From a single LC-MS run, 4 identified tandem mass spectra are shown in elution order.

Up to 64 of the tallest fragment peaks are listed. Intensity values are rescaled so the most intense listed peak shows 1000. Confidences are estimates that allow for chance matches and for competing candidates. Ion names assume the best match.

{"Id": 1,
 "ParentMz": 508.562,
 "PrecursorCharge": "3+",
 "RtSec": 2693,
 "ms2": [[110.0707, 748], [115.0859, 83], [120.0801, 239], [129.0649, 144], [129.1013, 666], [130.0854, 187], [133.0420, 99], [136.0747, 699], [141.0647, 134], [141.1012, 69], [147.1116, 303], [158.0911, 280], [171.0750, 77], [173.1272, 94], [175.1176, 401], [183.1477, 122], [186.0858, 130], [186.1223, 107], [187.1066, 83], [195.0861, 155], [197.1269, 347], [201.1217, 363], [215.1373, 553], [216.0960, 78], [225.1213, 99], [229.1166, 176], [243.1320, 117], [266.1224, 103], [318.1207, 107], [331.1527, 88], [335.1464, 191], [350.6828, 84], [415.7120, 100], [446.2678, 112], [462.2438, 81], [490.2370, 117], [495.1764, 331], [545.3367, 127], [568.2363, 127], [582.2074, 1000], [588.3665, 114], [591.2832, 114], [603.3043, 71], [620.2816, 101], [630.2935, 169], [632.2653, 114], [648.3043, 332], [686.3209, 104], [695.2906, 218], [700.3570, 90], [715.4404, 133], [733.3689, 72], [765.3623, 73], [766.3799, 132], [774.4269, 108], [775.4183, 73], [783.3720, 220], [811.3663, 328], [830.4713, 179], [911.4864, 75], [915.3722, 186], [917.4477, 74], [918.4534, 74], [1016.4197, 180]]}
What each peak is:
110.0707  H immonium
129.0649  internal AG
133.0420  C(cam) immonium
136.0747  Y immonium
158.0911  y1-NH3
173.1272  internal LS-CO
175.1176  y1
195.0861  internal GH
201.1217  internal LS
215.1373  a2
225.1213  b2-H2O
243.1320  b2
266.1224  internal AGH
318.1207  y2-NH3
335.1464  y2
490.2370  b5-H2O
495.1764  y3
568.2363  y9-H2O²⁺
582.2074  y4
591.2832  b6-H2O
632.2653  y11-H2O²⁺
648.3043  b7-H2O
695.2906  y5
811.3663  b8-H2O
915.3722  y7
1016.4197  y8
Best hit: ELAGHTGYLSC[+57.0215]C[+57.0215]R (confidence 99%)

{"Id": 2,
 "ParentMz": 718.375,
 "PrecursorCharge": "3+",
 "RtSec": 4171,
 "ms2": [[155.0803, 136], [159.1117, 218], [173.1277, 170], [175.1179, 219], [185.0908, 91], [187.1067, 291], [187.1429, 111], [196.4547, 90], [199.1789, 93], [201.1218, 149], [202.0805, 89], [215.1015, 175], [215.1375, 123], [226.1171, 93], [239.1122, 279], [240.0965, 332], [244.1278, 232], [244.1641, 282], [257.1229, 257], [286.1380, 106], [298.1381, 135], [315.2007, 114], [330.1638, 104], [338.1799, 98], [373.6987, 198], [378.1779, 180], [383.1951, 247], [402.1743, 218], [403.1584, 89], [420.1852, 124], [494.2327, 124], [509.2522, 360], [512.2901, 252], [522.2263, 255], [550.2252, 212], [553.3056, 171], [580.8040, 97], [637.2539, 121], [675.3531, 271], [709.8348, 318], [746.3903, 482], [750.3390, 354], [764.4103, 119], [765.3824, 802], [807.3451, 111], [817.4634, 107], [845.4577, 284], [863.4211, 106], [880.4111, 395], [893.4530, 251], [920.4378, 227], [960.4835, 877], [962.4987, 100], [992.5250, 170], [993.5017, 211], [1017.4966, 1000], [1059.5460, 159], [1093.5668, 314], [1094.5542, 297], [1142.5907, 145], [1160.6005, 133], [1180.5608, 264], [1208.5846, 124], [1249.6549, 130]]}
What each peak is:
244.1641  y2
286.1380  internal AVD
330.1638  internal TLD
338.1799  b5²⁺
373.6987  b6²⁺
383.1951  y7²⁺
420.1852  internal QQY
512.2901  b4
522.2263  internal PDTAH
553.3056  y5
580.8040  b10²⁺
675.3531  b5
746.3903  b6
765.3824  y7
817.4634  a7
845.4577  b7
880.4111  y8
960.4835  b8
993.5017  y9
1059.5460  b9
1142.5907  b10-H2O
1160.6005  b10
Best hit: RVQQYAVDVTLDPDTAHPK (confidence 90%)

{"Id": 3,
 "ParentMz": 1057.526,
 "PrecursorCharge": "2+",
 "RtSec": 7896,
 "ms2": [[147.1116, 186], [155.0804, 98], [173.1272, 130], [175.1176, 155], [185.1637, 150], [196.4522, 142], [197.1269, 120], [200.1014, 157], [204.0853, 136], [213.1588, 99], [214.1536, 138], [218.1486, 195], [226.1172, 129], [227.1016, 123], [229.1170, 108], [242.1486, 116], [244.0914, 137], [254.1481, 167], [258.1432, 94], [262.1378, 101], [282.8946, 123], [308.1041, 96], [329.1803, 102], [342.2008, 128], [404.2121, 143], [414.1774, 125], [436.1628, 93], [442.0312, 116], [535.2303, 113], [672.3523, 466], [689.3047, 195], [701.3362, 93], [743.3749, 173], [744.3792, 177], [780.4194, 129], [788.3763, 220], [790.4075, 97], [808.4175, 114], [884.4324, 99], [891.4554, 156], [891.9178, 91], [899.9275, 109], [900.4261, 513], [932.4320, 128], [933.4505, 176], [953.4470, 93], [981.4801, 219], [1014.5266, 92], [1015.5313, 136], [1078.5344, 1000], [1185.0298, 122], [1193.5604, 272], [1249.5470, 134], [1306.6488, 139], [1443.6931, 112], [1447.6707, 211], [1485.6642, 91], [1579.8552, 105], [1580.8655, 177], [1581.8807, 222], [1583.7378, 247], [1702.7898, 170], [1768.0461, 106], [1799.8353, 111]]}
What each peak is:
147.1116  y1
185.1637  a2
213.1588  b2
218.1486  y2
342.2008  b3
404.2121  y4
780.4194  a7
790.4075  b7-H2O
808.4175  b7
891.4554  b17²⁺
1193.5604  y12
1306.6488  y13
1443.6931  y14
Best hit: IVEIDTHIGC[+57.0215]AMSGLIADAK (confidence 90%)

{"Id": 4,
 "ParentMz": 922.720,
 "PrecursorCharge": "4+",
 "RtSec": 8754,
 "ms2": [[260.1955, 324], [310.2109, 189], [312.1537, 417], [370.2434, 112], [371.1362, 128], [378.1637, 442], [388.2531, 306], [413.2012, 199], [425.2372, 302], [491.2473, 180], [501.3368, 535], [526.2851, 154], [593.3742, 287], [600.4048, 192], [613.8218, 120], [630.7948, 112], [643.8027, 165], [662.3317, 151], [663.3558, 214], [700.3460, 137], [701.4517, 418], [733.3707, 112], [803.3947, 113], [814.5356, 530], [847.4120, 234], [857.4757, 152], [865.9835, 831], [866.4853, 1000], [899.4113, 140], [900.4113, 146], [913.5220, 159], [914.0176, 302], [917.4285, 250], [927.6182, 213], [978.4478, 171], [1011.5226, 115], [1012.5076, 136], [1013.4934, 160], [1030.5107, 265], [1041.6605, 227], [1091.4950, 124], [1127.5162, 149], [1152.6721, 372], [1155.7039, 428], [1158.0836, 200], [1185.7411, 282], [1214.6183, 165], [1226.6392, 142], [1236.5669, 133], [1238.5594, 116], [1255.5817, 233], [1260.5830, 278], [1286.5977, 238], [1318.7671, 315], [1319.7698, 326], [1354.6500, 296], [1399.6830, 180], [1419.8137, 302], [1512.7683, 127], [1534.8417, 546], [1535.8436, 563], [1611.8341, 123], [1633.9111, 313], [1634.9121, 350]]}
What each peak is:
630.7948  y12²⁺
643.8027  b11²⁺
662.3317  y6
700.3460  b12²⁺
733.3707  y7
847.4120  y8
978.4478  y9
1158.0836  b20²⁺
1214.6183  b21²⁺
1260.5830  y12
1286.5977  b11
1399.6830  b12
1512.7683  b13
1611.8341  b14
Best hit: MLNEDELRDAVLLVFANKQDLPNAMNAAEVTDK (confidence 90%)

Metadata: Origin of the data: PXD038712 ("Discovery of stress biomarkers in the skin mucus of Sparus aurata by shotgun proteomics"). Sampled organism(s): Sparus aurata. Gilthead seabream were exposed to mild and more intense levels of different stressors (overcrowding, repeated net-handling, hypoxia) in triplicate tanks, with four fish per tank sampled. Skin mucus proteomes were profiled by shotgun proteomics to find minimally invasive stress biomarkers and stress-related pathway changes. Experimental condition: material: skin mucus; treatment: hypoxia. The proteins had been digested by trypsin. The mass spectrometer used for acquisition was Q Exactive.